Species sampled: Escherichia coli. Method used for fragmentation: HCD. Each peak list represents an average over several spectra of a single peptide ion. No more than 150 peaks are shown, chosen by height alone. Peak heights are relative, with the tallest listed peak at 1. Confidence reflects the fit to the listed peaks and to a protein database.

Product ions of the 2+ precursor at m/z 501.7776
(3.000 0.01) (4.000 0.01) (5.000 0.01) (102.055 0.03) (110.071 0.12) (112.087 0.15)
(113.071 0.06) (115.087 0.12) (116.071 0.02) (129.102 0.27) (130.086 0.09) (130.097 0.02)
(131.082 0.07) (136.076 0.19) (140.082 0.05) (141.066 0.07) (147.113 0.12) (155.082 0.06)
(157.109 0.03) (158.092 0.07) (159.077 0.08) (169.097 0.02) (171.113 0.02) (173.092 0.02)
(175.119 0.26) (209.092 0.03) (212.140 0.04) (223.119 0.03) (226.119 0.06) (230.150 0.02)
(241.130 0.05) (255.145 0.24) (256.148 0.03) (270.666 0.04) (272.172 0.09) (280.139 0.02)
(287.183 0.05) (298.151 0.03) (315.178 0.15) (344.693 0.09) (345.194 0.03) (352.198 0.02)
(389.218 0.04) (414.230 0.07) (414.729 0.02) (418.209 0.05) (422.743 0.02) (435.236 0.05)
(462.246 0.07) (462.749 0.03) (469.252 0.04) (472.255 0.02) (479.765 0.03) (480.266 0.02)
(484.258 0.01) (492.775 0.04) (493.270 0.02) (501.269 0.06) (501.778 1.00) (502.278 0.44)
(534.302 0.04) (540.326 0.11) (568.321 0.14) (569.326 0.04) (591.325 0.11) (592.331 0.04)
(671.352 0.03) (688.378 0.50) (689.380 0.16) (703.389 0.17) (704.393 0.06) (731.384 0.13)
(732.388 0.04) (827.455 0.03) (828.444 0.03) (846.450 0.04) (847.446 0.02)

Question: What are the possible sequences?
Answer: {"GTRPGVYPR": "secure, 99%"}

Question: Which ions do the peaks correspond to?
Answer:
- 175.119: y1+ +R
- 272.172: y2+ +P
- 435.236: y3+ +Y
- 534.302: y4+ +V
- 591.325: y5+ +G
- 688.378: y6+ +P
- 344.693: y6++
- 422.743: y7++ +R
- 159.077: b2+ +GT
- 315.178: b3+ +R
- 469.252: b5+ +PG
- 568.321: b6+ +V
- 731.384: b7+ +Y
- 828.444: b8+ +P
- 157.109: y1-H2O+
- 158.092: y1-NH3+
- 255.145: y2-NH3+
- 418.209: y3-NH3+
- 671.352: y6-NH3+
- 827.455: y7-NH3+
- 414.230: y7-NH3++
- 141.066: b2-H2O+
- 298.151: b3-NH3+
- 131.082: a2+
- 287.183: a3+
- 540.326: a6+
- 703.389: a7+
- 492.775: parent-H2O++
- 501.778: parent++
- 155.082: internal PG
- 112.087: imm. R-NH3
- 136.076: imm. Y
- 256.148: y2-NH3+ 13C
- 345.194: y6++ 13C
- 414.729: y7-NH3++ 13C
- 493.270: parent-H2O++ 13C
- 502.278: parent++ 13C
- 569.326: b6+ 13C
- 592.331: y5+ 13C
- 689.380: y6+ 13C
- 704.393: a7+ 13C
- 732.388: b7+ 13C

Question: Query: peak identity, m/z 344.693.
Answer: The peak at m/z 344.693 comes from y6++, that is, the last 6 residues (PGVYPR), charge 2+.

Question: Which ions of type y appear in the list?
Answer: y1, y2, y3, y4, y5, y6 and y7.